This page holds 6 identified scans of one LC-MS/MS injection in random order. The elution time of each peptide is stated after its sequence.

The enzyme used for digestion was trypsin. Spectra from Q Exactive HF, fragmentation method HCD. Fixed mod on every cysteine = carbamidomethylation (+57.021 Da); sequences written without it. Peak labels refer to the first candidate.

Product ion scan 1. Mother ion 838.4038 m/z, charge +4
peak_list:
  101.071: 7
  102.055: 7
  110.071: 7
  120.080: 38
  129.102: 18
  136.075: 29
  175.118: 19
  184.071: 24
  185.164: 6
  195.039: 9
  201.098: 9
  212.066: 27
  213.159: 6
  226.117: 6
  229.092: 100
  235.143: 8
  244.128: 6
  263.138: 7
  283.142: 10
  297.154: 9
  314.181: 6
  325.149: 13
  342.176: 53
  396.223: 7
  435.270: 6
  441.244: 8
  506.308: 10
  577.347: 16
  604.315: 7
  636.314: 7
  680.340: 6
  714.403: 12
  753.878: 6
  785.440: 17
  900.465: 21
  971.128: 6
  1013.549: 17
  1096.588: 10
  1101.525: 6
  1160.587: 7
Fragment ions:
175.118	y1
435.270	y3
506.308	y4
577.347	y5
714.403	y6
785.440	y7
900.465	y8
1013.549	y9
1160.587	y10
680.340	y12²⁺
753.878	y13²⁺
229.092	b2
342.176	b3
441.244	b4
1096.588	y10-CH4SO
636.314	y11-NH3²⁺
212.066	b2-NH3
325.149	b3-NH3
201.098	a2
314.181	a3
185.164	int(IV-CO)
213.159	int(IV)
235.143	int(VY-CO)
244.128	int(DK)
263.138	int(VY)
101.071	immonium Q
102.055	immonium E
110.071	immonium H
120.080	immonium F
136.075	immonium Y
Peptide call: NNIVYFGLDKYDVSSEFAQM(ox)LDAHAAFLR
Probability: 0.99
Close rivals: none in contention
tR = 24.8 min

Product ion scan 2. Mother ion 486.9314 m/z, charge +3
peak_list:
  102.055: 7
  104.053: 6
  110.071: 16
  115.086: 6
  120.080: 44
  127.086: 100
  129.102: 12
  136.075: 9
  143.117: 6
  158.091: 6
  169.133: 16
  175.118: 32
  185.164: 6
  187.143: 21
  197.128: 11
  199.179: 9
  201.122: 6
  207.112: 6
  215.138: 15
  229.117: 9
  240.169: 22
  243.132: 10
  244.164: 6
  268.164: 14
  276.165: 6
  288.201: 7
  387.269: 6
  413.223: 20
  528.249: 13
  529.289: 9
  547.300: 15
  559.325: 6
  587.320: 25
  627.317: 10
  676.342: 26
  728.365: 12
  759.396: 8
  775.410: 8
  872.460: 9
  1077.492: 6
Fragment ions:
175.118	y1
288.201	y2
387.269	y3
547.300	y4
676.342	y5
775.410	y6
872.460	y7
587.320	b5
158.091	y1-NH3
529.289	y4-H2O
528.249	b9-NH3²⁺
559.325	a5
102.055	immonium E
104.053	immonium M
Peptide call: KLDMVPVECVIR
Probability: 0.99
Close rivals: none in contention
tR = 17.9 min

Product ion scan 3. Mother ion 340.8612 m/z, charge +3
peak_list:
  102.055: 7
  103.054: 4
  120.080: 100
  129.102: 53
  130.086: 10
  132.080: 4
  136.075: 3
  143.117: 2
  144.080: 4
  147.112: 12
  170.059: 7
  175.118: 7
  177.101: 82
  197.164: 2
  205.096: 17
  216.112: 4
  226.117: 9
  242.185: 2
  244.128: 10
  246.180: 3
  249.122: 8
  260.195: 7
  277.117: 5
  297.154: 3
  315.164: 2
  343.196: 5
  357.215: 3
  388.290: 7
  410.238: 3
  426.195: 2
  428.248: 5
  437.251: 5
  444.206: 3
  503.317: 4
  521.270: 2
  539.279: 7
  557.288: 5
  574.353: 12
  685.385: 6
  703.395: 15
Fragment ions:
147.112	y1
260.195	y2
388.290	y3
503.317	y4
574.353	y5
703.395	y6
129.102	y1-H2O
130.086	y1-NH3
242.185	y2-H2O
685.385	y6-H2O
343.196	y6-H2O²⁺
143.117	a2
315.164	int(ADK)
357.215	int(DKL)
428.248	int(ADKL)
444.206	int(EADK)
102.055	immonium E
120.080	immonium F
Peptide call: IGFEADKLK
Probability: 0.99
Close rivals: none in contention
tR = 14.0 min

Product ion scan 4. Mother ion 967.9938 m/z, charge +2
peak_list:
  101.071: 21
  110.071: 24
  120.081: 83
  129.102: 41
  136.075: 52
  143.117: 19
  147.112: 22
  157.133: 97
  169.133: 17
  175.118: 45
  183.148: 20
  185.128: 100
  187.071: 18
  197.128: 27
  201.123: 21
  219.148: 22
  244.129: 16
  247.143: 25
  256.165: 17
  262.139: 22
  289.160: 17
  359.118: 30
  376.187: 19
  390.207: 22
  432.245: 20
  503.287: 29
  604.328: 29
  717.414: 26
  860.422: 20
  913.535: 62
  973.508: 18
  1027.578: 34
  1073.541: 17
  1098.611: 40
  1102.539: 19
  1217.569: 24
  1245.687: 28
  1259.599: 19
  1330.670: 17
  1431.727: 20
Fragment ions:
147.112	y1
262.139	y2
432.245	y4
503.287	y5
604.328	y6
717.414	y7
913.535	y9
1027.578	y10
1098.611	y11
1245.687	y12
185.128	b2
256.165	b3
129.102	y1-H2O
244.129	y2-H2O
157.133	a2
169.133	int(PV-CO)
187.071	int(AD)
197.128	int(PV)
359.118	int(ADGD)
120.081	immonium F
Peptide call: AIADGDFFANPVLTAAVDK
Probability: 0.99
Close rivals: none in contention
tR = 24.3 min

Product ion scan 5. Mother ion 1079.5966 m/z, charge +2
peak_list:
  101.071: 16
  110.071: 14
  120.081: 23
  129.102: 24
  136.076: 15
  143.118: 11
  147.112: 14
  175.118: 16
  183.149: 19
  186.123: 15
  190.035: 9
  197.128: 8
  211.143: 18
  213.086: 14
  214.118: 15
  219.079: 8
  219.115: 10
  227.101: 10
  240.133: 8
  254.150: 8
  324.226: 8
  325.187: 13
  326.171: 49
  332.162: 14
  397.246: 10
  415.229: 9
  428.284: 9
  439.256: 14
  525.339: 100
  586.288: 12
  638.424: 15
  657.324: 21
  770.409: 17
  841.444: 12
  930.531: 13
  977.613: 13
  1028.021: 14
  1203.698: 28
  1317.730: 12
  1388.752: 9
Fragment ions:
147.112	y1
428.284	y4
525.339	y5
638.424	y6
977.613	y9
1203.698	y11
1317.730	y12
1388.752	y13
213.086	b2
326.171	b3
439.256	b4
586.288	b5
657.324	b6
770.409	b7
841.444	b8
129.102	y1-H2O
183.149	int(PL-CO)
211.143	int(PL)
219.079	int(M(ox)A)
227.101	int(PE)
324.226	int(PLI)
332.162	int(IM(ox)A)
Peptide call: DPLIM(ox)ALANPEPEILPPLAK
Probability: 0.99
Close rivals: none in contention
tR = 25.2 min

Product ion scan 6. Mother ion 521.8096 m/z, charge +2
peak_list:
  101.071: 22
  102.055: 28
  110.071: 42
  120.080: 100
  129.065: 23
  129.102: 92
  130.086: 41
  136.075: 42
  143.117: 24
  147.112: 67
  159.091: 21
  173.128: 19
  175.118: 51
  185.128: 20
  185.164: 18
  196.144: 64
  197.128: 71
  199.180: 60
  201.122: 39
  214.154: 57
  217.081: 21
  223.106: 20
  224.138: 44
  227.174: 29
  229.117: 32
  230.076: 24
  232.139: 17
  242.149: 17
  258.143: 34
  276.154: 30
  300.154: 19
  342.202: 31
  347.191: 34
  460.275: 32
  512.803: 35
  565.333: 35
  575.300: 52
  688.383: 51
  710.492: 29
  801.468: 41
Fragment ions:
147.112	y1
276.154	y2
347.191	y3
460.275	y4
575.300	y5
688.383	y6
801.468	y7
242.149	b2
129.102	y1-H2O
130.086	y1-NH3
258.143	y2-H2O
224.138	b2-H2O
565.333	b5-H2O
101.071	a1
214.154	a2
512.803	prec-H2O²⁺
300.154	int(DLA)
342.202	int(LLD)
102.055	immonium E
Peptide call: QLLLDLAEK
Probability: 0.99
Close rivals: none in contention
tR = 19.9 min